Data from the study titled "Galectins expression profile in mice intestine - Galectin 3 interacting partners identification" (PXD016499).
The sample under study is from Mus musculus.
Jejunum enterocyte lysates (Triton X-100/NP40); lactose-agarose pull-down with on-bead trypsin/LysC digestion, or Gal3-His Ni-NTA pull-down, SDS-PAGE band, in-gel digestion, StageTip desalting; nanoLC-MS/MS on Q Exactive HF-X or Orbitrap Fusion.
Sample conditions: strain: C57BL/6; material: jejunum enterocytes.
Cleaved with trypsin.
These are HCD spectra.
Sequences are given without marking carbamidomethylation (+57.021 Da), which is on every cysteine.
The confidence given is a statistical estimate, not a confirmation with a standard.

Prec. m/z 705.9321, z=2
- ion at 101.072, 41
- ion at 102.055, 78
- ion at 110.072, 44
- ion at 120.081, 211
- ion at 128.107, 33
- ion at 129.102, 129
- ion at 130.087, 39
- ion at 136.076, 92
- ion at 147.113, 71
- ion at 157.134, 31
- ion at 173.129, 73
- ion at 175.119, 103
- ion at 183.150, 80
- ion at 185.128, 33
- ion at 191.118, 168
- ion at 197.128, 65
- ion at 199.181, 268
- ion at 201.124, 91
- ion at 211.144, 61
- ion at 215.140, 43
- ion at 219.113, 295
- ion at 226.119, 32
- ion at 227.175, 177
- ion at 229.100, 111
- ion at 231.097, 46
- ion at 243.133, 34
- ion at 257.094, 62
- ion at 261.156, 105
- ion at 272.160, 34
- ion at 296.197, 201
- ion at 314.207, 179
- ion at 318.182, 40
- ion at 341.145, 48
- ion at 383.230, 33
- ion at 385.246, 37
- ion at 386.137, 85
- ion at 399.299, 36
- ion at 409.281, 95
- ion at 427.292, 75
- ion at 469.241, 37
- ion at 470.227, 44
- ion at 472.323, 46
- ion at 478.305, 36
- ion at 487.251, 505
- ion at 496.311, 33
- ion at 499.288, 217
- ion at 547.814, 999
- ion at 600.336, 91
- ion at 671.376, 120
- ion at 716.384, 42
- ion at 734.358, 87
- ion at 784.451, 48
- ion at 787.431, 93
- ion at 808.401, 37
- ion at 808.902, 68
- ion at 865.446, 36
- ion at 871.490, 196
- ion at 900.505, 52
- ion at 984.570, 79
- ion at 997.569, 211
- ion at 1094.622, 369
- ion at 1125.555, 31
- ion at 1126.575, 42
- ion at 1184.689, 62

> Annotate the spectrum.
mz,ion
102.06,immonium E
129.10,y(1)-H2O
130.09,y(1)-NH3
147.11,y(1)
199.18,a(2)
227.18,b(2)
261.16,y(2)
272.16,int. SIA
296.20,b(3)-H2O
314.21,b(3)
341.15,int. PEN
385.25,int. ISIA
399.30,a(4)
409.28,b(4)-H2O
427.29,b(4)
469.24,y(4)-H2O
470.23,y(4)-NH3
487.25,y(4)
600.34,y(5)
671.38,y(6)
784.45,y(7)
871.49,y(8)
984.57,y(9)
1184.69,y(11)

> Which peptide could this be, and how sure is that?
LLSLISIALPENK - 0.99

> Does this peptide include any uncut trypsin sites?
None present.